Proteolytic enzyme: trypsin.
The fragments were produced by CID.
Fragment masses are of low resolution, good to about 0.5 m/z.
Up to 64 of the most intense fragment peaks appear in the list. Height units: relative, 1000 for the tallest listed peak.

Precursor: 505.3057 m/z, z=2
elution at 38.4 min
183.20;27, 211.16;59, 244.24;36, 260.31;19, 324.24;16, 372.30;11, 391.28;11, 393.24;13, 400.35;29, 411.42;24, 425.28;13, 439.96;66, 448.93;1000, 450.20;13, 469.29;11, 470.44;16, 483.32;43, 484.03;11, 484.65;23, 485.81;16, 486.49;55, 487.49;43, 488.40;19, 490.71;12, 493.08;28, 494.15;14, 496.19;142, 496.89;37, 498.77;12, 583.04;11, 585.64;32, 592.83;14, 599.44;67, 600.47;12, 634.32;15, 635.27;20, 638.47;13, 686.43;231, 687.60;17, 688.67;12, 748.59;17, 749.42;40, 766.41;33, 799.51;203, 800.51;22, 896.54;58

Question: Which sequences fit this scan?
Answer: IPLSLNQPK
ID confidence: confident

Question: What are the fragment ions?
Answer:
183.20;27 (a2+), 211.16;59 (b2+), 244.24;36 (y2+), 260.31;19 (unassigned), 324.24;16 (unassigned), 372.30;11 (y3+), 391.28;11 (unassigned), 393.24;13 (unassigned), 400.35;29 (y7++), 411.42;24 (b4+), 425.28;13 (unassigned), 439.96;66 (unassigned), 448.93;1000 (y8++), 450.20;13 (unassigned), 469.29;11 (unassigned), 470.44;16 (unassigned), 483.32;43 (unassigned), 484.03;11 (unassigned), 484.65;23 (unassigned), 485.81;16 (unassigned), 486.49;55 (unassigned), 487.49;43 (unassigned), 488.40;19 (unassigned), 490.71;12 (unassigned), 493.08;28 (unassigned), 494.15;14 (unassigned), 496.19;142 (p-H2O++), 496.89;37 (unassigned), 498.77;12 (unassigned), 583.04;11 (unassigned), 585.64;32 (unassigned), 592.83;14 (unassigned), 599.44;67 (y5+), 600.47;12 (y5+ isotope), 634.32;15 (unassigned), 635.27;20 (unassigned), 638.47;13 (b6+), 686.43;231 (y6+), 687.60;17 (y6+ isotope), 688.67;12 (unassigned), 748.59;17 (unassigned), 749.42;40 (b7-NH3+), 766.41;33 (b7+), 799.51;203 (y7+), 800.51;22 (y7+ isotope), 896.54;58 (y8+)

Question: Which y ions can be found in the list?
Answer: y2, y3, y5, y6, y7 and y8.

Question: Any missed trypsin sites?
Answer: No missed sites.

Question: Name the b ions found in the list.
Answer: b2, b4, b6 and b7.